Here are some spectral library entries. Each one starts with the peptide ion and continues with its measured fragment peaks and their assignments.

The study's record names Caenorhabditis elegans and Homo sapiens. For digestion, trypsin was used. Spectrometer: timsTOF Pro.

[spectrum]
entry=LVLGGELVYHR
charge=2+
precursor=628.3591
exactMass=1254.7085
# m/z,Int.,annotation
285.204,10,
312.168,15,
326.238,19,b3
357.176,12,internal LGGE
383.250,17,
408.830,15,
425.245,10,
467.247,13,
470.258,20,
475.243,84,y3
486.694,10,
572.319,27,
574.308,50,y4
584.326,19,
637.381,11,
654.420,25,
658.304,12,
668.398,18,
670.413,10,
683.431,20,
687.393,140,y5
699.322,10,
816.424,66,y6
818.448,11,
839.799,10,
856.432,15,y7-NH3
873.457,183,y7
875.454,16,
929.204,11,
930.474,636,y8
950.386,19,
1026.566,41,
1043.561,999,y9
1142.638,92,y10
1145.643,11,
1255.712,290,parent
Probability correct: 99%

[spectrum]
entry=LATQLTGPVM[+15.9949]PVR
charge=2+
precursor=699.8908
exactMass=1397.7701
# m/z,Int.,annotation
354.223,34,
371.246,49,y3
396.216,54,
414.236,106,b4
440.177,30,
459.224,32,
497.270,66,
499.323,88,a5
509.306,116,b5-H2O
515.284,56,
518.275,125,y4
527.318,203,b5
592.339,39,
598.822,41,y11-H2O++
599.327,78,y11-NH3++
607.831,88,y11++
610.354,85,b6-H2O
628.368,115,b6
650.396,49,y6-CH4SO
667.383,77,b7-H2O
685.381,61,b7
707.419,96,y7-CH4SO
714.393,436,y6
771.415,868,y7
773.426,33,
808.464,152,y8-CH4SO
872.463,999,y8
897.448,42,
899.439,62,
921.559,53,
923.392,35,
985.544,446,y9
1095.600,148,y10-H2O
1114.609,96,
1223.722,49,
1336.778,52,
1380.766,599,
1397.771,146,
1399.735,371,
1401.706,44,
Probability correct: 99%

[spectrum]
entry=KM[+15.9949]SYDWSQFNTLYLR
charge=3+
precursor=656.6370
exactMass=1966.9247
# m/z,Int.,annotation
363.169,77,b3
390.166,64,
400.178,89,
451.267,533,y3
455.248,117,y7-NH3++
457.689,88,b7++
519.284,82,
564.350,516,y4
629.643,53,
641.260,353,b5
665.400,534,y5
693.779,67,
702.797,79,b11++
761.431,105,y6-H2O
764.419,64,
767.301,213,
779.439,889,y6
785.319,117,
827.340,689,b6
896.351,59,b7-H2O
909.481,217,y7-NH3
914.371,224,b7
926.506,999,y7
929.394,57,
1024.407,213,b8-H2O
1025.436,59,
1037.545,57,y8-NH3
1042.424,425,b8
1054.556,129,y8
1066.050,56,
1107.555,104,
1162.504,109,
1189.501,237,b9
1342.572,127,
1360.578,110,
1471.671,94,
1522.524,61,
1932.896,209,
1934.895,192,
1949.906,977,
Probability correct: 90%

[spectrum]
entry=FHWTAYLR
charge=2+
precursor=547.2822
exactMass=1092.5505
# m/z,Int.,annotation
257.149,37,
268.116,86,
285.138,118,b2
324.148,38,
334.129,33,
421.742,22,
434.250,44,
451.266,56,y3
460.275,56,
471.217,106,b3
473.752,113,y7++
474.244,151,
522.302,28,y4
531.311,77,
565.268,28,
574.306,27,
623.349,301,y5
626.353,23,
660.356,156,
665.300,34,
671.328,32,
698.343,23,
707.293,27,
747.384,809,
754.357,23,
765.409,25,
780.416,46,
791.424,61,y6-H2O
803.389,26,
809.428,999,y6
811.441,64,
894.449,156,
903.447,24,
928.482,50,y7-H2O
930.469,24,
1058.522,117,
1077.532,62,
1093.102,64,
1093.558,441,parent
1344.644,44,
Probability correct: 99%